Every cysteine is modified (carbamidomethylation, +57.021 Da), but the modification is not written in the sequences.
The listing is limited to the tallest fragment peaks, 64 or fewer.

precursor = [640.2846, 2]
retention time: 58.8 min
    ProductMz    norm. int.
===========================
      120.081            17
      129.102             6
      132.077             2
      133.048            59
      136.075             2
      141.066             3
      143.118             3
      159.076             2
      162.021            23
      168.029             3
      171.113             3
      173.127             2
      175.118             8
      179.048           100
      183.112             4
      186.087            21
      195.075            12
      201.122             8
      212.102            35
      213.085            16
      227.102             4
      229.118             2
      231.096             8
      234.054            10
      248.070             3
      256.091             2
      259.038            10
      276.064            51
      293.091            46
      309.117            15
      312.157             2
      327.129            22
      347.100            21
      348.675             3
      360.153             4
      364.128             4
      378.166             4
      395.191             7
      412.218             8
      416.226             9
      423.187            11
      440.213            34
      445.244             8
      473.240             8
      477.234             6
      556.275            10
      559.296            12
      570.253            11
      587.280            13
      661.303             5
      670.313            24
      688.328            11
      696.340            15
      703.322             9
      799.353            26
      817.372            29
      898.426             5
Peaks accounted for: 179.048 y1 +C; 293.091 y2 +N; 364.128 y3 +A; 212.102 b2 +NP; 327.129 b3 +D; 440.213 b4 +I; 587.280 b5 +F; 688.328 b6 +T; 817.372 b7 +E; 276.064 y2-NH3; 347.100 y3-NH3; 195.075 b2-NH3; 309.117 b3-H2O; 423.187 b4-NH3; 570.253 b5-NH3; 670.313 b6-H2O; 799.353 b7-H2O; 898.426 b8-H2O; 412.218 a4; 143.118 int. VA-CO; 171.113 int. VA; 186.087 int. AN; 201.122 int. DI-CO; 213.085 int. PD; 229.118 int. DI; 231.096 int. TE; 360.153 int. FTE-H2O; 378.166 int. FTE; 473.240 int. PDIF; 477.234 int. DIFT; 120.081 immonium F
Best candidate: NPDIFTEVANC, 0.99
PTMs: only the fixed ones
Precursor error: -0.3 ppm
Matched intensity: 72%
Backbone bonds with an ion: 9 of 10
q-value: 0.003
From protein: E3 ubiquitin-protein ligase HUWE1 (HUWE1, Q7Z6Z7)
Species: Homo sapiens
Neutral mass: 1278.555 Da
Peptide ends: one end was not made by the enzyme

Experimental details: Source species: Homo sapiens. Sample details: material: cancer cell line. Digestion of the proteins employed trypsin. The data come from Q Exactive Plus.